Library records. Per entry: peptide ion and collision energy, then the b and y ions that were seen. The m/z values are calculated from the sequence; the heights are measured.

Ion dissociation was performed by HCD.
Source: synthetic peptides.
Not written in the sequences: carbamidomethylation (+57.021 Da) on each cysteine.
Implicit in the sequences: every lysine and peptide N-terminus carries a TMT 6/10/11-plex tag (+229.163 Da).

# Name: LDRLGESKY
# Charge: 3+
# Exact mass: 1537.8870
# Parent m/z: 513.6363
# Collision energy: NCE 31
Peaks
> m/z 1000.562 rel 40 annotation b7
> m/z 925.519 rel 220 annotation y6
> m/z 913.530 rel 30 annotation b6
> m/z 812.435 rel 360 annotation y5
> m/z 755.414 rel 200 annotation y4
> m/z 626.371 rel 1000 annotation y3
> m/z 598.827 rel 150 annotation y8^2+
> m/z 541.314 rel 870 annotation y7^2+
> m/z 539.339 rel 410 annotation y2
> m/z 500.785 rel 130 annotation b7^2+
> m/z 458.281 rel 500 annotation b2
> m/z 457.269 rel 560 annotation b6^2+
> m/z 392.748 rel 60 annotation b5^2+
> m/z 364.237 rel 50 annotation b4^2+
> m/z 343.254 rel 140 annotation b1
> m/z 313.689 rel 20 annotation y3^2+
> m/z 307.695 rel 420 annotation b3^2+
> m/z 182.081 rel 180 annotation y1
//

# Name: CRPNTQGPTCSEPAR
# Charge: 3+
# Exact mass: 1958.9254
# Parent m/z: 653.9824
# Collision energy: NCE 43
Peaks
> m/z 1414.638 rel 60 annotation y13
> m/z 1102.495 rel 60 annotation y10
> m/z 986.504 rel 60 annotation b6
> m/z 974.436 rel 430 annotation y9
> m/z 917.415 rel 270 annotation y8
> m/z 893.414 rel 100 annotation b14^2+
> m/z 857.896 rel 70 annotation b13^2+
> m/z 820.362 rel 230 annotation y7
> m/z 809.369 rel 330 annotation b12^2+
> m/z 744.848 rel 210 annotation b11^2+
> m/z 719.314 rel 320 annotation y6
> m/z 701.332 rel 240 annotation b10^2+
> m/z 621.317 rel 220 annotation b9^2+
> m/z 570.793 rel 70 annotation b8^2+
> m/z 559.283 rel 310 annotation y5
> m/z 546.302 rel 100 annotation b2
> m/z 522.266 rel 240 annotation b7^2+
> m/z 493.756 rel 160 annotation b6^2+
> m/z 472.251 rel 130 annotation y4
> m/z 459.211 rel 70 annotation y8^2+
> m/z 429.726 rel 70 annotation b5^2+
> m/z 390.201 rel 130 annotation b1
> m/z 343.209 rel 1000 annotation y3
> m/z 273.655 rel 100 annotation b2^2+
> m/z 246.156 rel 50 annotation y2
> m/z 175.119 rel 900 annotation y1
//

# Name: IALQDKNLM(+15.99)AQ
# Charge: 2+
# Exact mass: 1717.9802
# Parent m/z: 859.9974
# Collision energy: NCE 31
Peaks
> m/z 1501.881 rel 60 annotation b9
> m/z 1376.740 rel 180 annotation y10
> m/z 1354.846 rel 70 annotation b8
> m/z 1305.703 rel 80 annotation y9
> m/z 1192.619 rel 90 annotation y8
> m/z 1127.719 rel 50 annotation b6
> m/z 1064.561 rel 80 annotation y7
> m/z 949.534 rel 210 annotation y6
> m/z 786.963 rel 540 annotation b10^2+
> m/z 770.461 rel 790 annotation b5
> m/z 751.444 rel 770 annotation b9^2+
> m/z 677.927 rel 1000 annotation b8^2+
> m/z 655.434 rel 230 annotation b4
> m/z 621.385 rel 580 annotation b7^2+
> m/z 564.363 rel 140 annotation b6^2+
> m/z 527.375 rel 300 annotation b3
> m/z 414.291 rel 450 annotation b2
> m/z 365.149 rel 40 annotation y3
> m/z 343.254 rel 580 annotation b1
> m/z 218.114 rel 40 annotation y2
> m/z 147.076 rel 60 annotation y1
//

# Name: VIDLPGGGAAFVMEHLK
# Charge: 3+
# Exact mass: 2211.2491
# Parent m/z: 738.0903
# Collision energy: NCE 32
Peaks
> m/z 1586.845 rel 125 annotation b14
> m/z 1542.830 rel 38 annotation y13
> m/z 1457.802 rel 50 annotation b13
> m/z 1445.777 rel 25 annotation y12
> m/z 1326.762 rel 125 annotation b12
> m/z 1227.693 rel 250 annotation b11
> m/z 1203.676 rel 62 annotation y8
> m/z 1132.639 rel 163 annotation y7
> m/z 1080.625 rel 500 annotation b10
> m/z 1009.588 rel 213 annotation b9
> m/z 985.570 rel 338 annotation y6
> m/z 942.516 rel 75 annotation y16^2+
> m/z 938.551 rel 188 annotation b8
> m/z 918.998 rel 163 annotation b16^2+
> m/z 886.502 rel 926 annotation y5
> m/z 885.974 rel 50 annotation y15^2+
> m/z 881.529 rel 62 annotation b7
> m/z 862.456 rel 300 annotation b15^2+
> m/z 828.461 rel 263 annotation y14^2+
> m/z 824.508 rel 62 annotation b6
> m/z 771.919 rel 500 annotation y13^2+
> m/z 767.486 rel 25 annotation b5
> m/z 755.461 rel 600 annotation y4
> m/z 723.392 rel 50 annotation y12^2+
> m/z 694.882 rel 38 annotation y11^2+
> m/z 670.434 rel 813 annotation b4
> m/z 666.371 rel 38 annotation y10^2+
> m/z 637.860 rel 50 annotation y9^2+
> m/z 626.419 rel 926 annotation y3
> m/z 602.341 rel 163 annotation y8^2+
> m/z 566.823 rel 263 annotation y7^2+
> m/z 557.350 rel 613 annotation b3
> m/z 493.289 rel 300 annotation y6^2+
> m/z 489.360 rel 938 annotation y2
> m/z 443.755 rel 438 annotation y5^2+
> m/z 442.323 rel 125 annotation b2
> m/z 378.234 rel 175 annotation y4^2+
> m/z 376.276 rel 1000 annotation y1
> m/z 329.239 rel 225 annotation b1
> m/z 313.713 rel 675 annotation y3^2+
//

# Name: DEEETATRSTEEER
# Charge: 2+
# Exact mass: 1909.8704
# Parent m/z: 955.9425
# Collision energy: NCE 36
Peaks
> m/z 1736.766 rel 100 annotation b13
> m/z 1607.723 rel 100 annotation b12
> m/z 1478.681 rel 100 annotation b11
> m/z 1248.591 rel 60 annotation b9
> m/z 1179.560 rel 60 annotation y10
> m/z 1161.558 rel 60 annotation b8
> m/z 1005.457 rel 80 annotation b7
> m/z 904.410 rel 190 annotation b6
> m/z 868.887 rel 340 annotation b13^2+
> m/z 833.373 rel 120 annotation b5
> m/z 804.365 rel 160 annotation b12^2+
> m/z 783.848 rel 1000 annotation y13^2+
> m/z 750.326 rel 230 annotation y6
> m/z 739.844 rel 110 annotation b11^2+
> m/z 732.325 rel 200 annotation b4
> m/z 719.326 rel 170 annotation y12^2+
> m/z 663.294 rel 80 annotation y5
> m/z 654.805 rel 150 annotation y11^2+
> m/z 603.282 rel 160 annotation b3
> m/z 590.284 rel 140 annotation y10^2+
> m/z 474.240 rel 160 annotation b2
> m/z 433.204 rel 210 annotation y3
> m/z 345.197 rel 240 annotation b1
> m/z 304.162 rel 700 annotation y2
> m/z 175.119 rel 680 annotation y1
//

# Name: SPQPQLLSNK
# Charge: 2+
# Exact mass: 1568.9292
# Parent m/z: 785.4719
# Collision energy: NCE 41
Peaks
> m/z 1253.741 rel 90 annotation y9
> m/z 1194.668 rel 20 annotation b9
> m/z 1156.689 rel 10 annotation y8
> m/z 1080.625 rel 20 annotation b8
> m/z 1028.630 rel 540 annotation y7
> m/z 993.593 rel 100 annotation b7
> m/z 931.577 rel 80 annotation y6
> m/z 880.509 rel 150 annotation b6
> m/z 803.519 rel 340 annotation y5
> m/z 767.425 rel 270 annotation b5
> m/z 690.435 rel 510 annotation y4
> m/z 639.366 rel 30 annotation b4
> m/z 577.351 rel 830 annotation y3
> m/z 542.314 rel 700 annotation b3
> m/z 514.819 rel 30 annotation y7^2+
> m/z 490.319 rel 350 annotation y2
> m/z 414.255 rel 60 annotation b2
> m/z 376.276 rel 410 annotation y1
> m/z 317.202 rel 1000 annotation b1
//

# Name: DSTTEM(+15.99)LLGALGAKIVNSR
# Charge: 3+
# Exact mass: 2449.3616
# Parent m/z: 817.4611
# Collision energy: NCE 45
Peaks
> m/z 1540.974 rel 40 annotation y13
> m/z 1427.890 rel 120 annotation y12
> m/z 1314.806 rel 330 annotation y11
> m/z 1257.784 rel 100 annotation y10
> m/z 1186.747 rel 140 annotation y9
> m/z 1073.663 rel 290 annotation y8
> m/z 1023.487 rel 30 annotation b7
> m/z 1016.641 rel 60 annotation y7
> m/z 945.604 rel 80 annotation y6
> m/z 910.403 rel 210 annotation b6
> m/z 844.508 rel 30 annotation y14^2+
> m/z 770.990 rel 30 annotation y13^2+
> m/z 763.367 rel 1000 annotation b5
> m/z 714.448 rel 110 annotation y12^2+
> m/z 657.906 rel 170 annotation y11^2+
> m/z 634.325 rel 470 annotation b4
> m/z 629.396 rel 90 annotation y10^2+
> m/z 593.877 rel 170 annotation y9^2+
> m/z 588.346 rel 170 annotation y5
> m/z 537.335 rel 130 annotation y8^2+
> m/z 533.277 rel 310 annotation b3
> m/z 508.824 rel 60 annotation y7^2+
> m/z 475.262 rel 180 annotation y4
> m/z 473.306 rel 40 annotation y6^2+
> m/z 432.229 rel 290 annotation b2
> m/z 376.194 rel 160 annotation y3
> m/z 345.197 rel 670 annotation b1
> m/z 262.151 rel 140 annotation y2
> m/z 175.119 rel 400 annotation y1
//

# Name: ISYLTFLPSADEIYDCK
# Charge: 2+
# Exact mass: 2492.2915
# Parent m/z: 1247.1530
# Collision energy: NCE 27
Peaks
> m/z 1958.000 rel 20 annotation b15
> m/z 1900.956 rel 10 annotation y14
> m/z 1787.872 rel 40 annotation y13
> m/z 1686.825 rel 40 annotation y12
> m/z 1566.825 rel 20 annotation b12
> m/z 1539.756 rel 120 annotation y11
> m/z 1437.783 rel 70 annotation b11
> m/z 1426.672 rel 610 annotation y10
> m/z 1329.619 rel 20 annotation y9
> m/z 1322.756 rel 20 annotation b10
> m/z 1251.719 rel 20 annotation b9
> m/z 1242.587 rel 20 annotation y8
> m/z 1171.550 rel 40 annotation y7
> m/z 1067.634 rel 1000 annotation b7
> m/z 1056.523 rel 140 annotation y6
> m/z 954.550 rel 390 annotation b6
> m/z 927.481 rel 40 annotation y5
> m/z 814.397 rel 90 annotation y4
> m/z 807.481 rel 230 annotation b5
> m/z 770.382 rel 10 annotation y11^2+
> m/z 713.840 rel 10 annotation y10^2+
> m/z 706.434 rel 300 annotation b4
> m/z 651.333 rel 80 annotation y3
> m/z 593.350 rel 150 annotation b3
> m/z 536.306 rel 460 annotation y2
> m/z 430.286 rel 90 annotation b2
> m/z 376.276 rel 50 annotation y1
> m/z 343.254 rel 180 annotation b1
//

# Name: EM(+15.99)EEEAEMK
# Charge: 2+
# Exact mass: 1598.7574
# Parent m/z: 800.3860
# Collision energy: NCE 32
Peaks
> m/z 1241.559 rel 150 annotation y8
> m/z 1224.496 rel 150 annotation b8
> m/z 1094.524 rel 370 annotation y7
> m/z 1093.456 rel 390 annotation b7
> m/z 965.481 rel 430 annotation y6
> m/z 964.413 rel 160 annotation b6
> m/z 893.376 rel 300 annotation b5
> m/z 836.439 rel 490 annotation y5
> m/z 764.333 rel 230 annotation b4
> m/z 707.396 rel 750 annotation y4
> m/z 636.359 rel 370 annotation y3
> m/z 635.291 rel 210 annotation b3
> m/z 507.316 rel 1000 annotation y2
> m/z 506.248 rel 140 annotation b2
> m/z 376.276 rel 830 annotation y1
> m/z 359.213 rel 900 annotation b1
//